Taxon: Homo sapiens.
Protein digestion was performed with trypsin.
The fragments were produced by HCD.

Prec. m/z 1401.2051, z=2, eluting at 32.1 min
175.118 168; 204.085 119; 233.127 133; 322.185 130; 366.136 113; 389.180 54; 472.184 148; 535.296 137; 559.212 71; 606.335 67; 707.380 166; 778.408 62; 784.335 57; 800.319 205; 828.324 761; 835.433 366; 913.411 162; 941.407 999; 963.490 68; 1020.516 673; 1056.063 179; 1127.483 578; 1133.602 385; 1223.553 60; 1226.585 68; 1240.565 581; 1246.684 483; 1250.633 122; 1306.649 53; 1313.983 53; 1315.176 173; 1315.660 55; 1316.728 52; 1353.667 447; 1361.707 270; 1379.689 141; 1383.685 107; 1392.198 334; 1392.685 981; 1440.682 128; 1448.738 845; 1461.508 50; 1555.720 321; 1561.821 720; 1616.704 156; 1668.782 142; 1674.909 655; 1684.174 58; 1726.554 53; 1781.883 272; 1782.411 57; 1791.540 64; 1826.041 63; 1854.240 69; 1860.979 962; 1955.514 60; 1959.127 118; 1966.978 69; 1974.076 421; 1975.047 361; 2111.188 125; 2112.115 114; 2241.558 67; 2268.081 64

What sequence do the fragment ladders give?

The precursor at m/z 1401.2051, charge 2+, has a neutral mass of 2800.396 Da.

y series, read from the C-terminus, starting from water plus a proton (19.018):
y1 175.118: +156.100 = R
y2 322.185: +147.067 = F
y4 535.296: +213.111 = a gap (could be G + R, or N + V, in either order)
y5 606.335: +71.039 = A
y6 707.380: +101.045 = T
y7 778.408: +71.028 = A
y8 835.433: +57.025 = G
y9 963.490: +128.057 = Q
y10 1020.516: +57.026 = G
y11 1133.602: +113.086 = L/I
y12 1246.684: +113.082 = L/I
y13 1361.707: +115.023 = D
y14 1448.738: +87.031 = S
y15 1561.821: +113.083 = L/I
y16 1674.909: +113.088 = L/I
y17 1860.979: +186.070 = W
y18 1974.076: +113.097 = L/I
MH+ - last y ion: 827.33 = an unresolved gap

b series, read from the N-terminus, beginning at a proton (1.007):
b? 828.324: +827.317 = an unresolved gap
b? 941.407: +113.083 = L/I
b? 1127.483: +186.076 = W
b? 1240.565: +113.082 = L/I
b? 1353.667: +113.102 = L/I
b? 1440.682: +87.015 = S
b? 1555.720: +115.038 = D
b? 1781.883: +226.163 = possibly L/I + L/I
b? 1966.978: +185.095 = a gap (could be A + N, or G + Q, in either order)

Reading, N- to C-terminus: <gap 827.317>LWLLSDLLGQGATA<gap 213.111>FR (unresolved stretches are given as masses). Leu and Ile weigh the same, so both are written L.

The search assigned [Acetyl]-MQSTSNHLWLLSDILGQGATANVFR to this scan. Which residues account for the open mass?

[Acetyl]-MQSTSNH accounts for the 827.317 gap (calc. 827.323).
NV accounts for the 213.111 gap (calc. 213.111).
Peptide mass: 2800.397 Da (calculated).

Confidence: firm
Peak labels: 175.118 [y1], 322.185 [y2], 472.184 [b4-H2O], 535.296 [y4], 559.212 [b5-H2O], 606.335 [y5], 707.380 [y6], 778.408 [y7], 828.324 [b7], 835.433 [y8], 913.411 [a8], 941.407 [b8], 963.490 [y9], 1020.516 [y10], 1056.063 [y19(2+)], 1127.483 [b9], 1133.602 [y11], 1223.553 [b10-NH3], 1240.565 [b10], 1246.684 [y12], 1250.633 [y23(2+)], 1353.667 [b11], 1361.707 [y13], 1392.198 [prec-H2O(2+)], 1392.685 [prec-NH3(2+)], 1440.682 [b12], 1448.738 [y14], 1555.720 [b13], 1561.821 [y15], 1668.782 [b14], 1674.909 [y16], 1781.883 [b15], 1860.979 [y17], 1966.978 [b17], 1974.076 [y18]